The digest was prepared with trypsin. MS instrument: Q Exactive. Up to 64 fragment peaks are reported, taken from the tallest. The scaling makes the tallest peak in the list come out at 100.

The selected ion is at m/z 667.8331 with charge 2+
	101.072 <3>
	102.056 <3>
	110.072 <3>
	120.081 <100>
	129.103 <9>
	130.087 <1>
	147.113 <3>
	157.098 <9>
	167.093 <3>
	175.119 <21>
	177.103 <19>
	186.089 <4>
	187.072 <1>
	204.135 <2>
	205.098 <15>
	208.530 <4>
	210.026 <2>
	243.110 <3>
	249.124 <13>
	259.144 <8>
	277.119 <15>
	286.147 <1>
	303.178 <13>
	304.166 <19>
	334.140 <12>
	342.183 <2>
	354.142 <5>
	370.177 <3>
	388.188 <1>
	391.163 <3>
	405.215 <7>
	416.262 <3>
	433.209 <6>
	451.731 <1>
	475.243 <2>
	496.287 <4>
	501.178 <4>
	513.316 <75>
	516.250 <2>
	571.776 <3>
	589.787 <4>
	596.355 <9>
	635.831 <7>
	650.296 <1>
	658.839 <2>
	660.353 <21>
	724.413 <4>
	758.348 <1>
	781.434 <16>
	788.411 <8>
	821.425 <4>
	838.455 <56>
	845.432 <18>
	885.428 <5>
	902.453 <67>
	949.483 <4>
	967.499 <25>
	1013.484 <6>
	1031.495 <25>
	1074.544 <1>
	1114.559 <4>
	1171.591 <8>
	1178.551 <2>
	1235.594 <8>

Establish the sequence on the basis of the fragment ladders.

Precursor m/z = 667.8331, charge = 2+, neutral mass = 1333.652 Da.

Reading the y ions from the C-terminus, with water plus a proton (19.018) as the start:
y1 175.119: +156.101 = R
y2 303.178: +128.059 = Q
y3 416.262: +113.084 = L/I
y4 513.316: +97.054 = P
y5 660.353: +147.037 = M(+15.99)
y6 788.411: +128.058 = Q
y7 845.432: +57.021 = G
y8 902.453: +57.021 = G
y9 1031.495: +129.042 = E
y11 1235.594: +204.099 = a gap consistent with F + G
Mass difference, last y ion to MH+: 99.06 = V

b series | from N-terminus | start H+ (1.007):
b? 157.098: +156.091 = a gap consistent with R, or G + V
b? 304.166: +147.068 = F
b? 433.209: +129.043 = E

The complement of y 1235.594 lies 57.03 from b 157.098: G

The spectrum matches VGFEGGQM(ox)PLQR, whose calculated mass is 1333.645 Da. Note that the steps do not separate L from I.

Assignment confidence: secure, 99%
Fragment ions: 101.072 is immonium Q | 102.056 is immonium E | 120.081 is immonium F | 129.103 is a2 | 157.098 is b2 | 175.119 is y1 | 177.103 is int. GF-CO | 186.089 is int. GQ | 187.072 is int. EG | 205.098 is int. GF | 243.110 is int. GGQ | 249.124 is int. FE-CO | 277.119 is int. FE | 303.178 is y2 | 304.166 is b3 | 334.140 is int. GFE | 391.163 is int. GFEG | 405.215 is a4 | 416.262 is y3 | 433.209 is b4 | 451.731 is y8^2+ | 496.287 is y4-NH3 | 513.316 is y4 | 516.250 is y9^2+ | 589.787 is y10^2+ | 596.355 is y5-CH4SO | 635.831 is precursor-CH4SO^2+ | 660.353 is y5 | 724.413 is y6-CH4SO | 758.348 is b8-CH4SO | 781.434 is y7-CH4SO | 788.411 is y6 | 838.455 is y8-CH4SO | 845.432 is y7 | 885.428 is y8-NH3 | 902.453 is y8 | 967.499 is y9-CH4SO | 1013.484 is y9-H2O | 1031.495 is y9 | 1114.559 is y10-CH4SO | 1171.591 is y11-CH4SO | 1235.594 is y11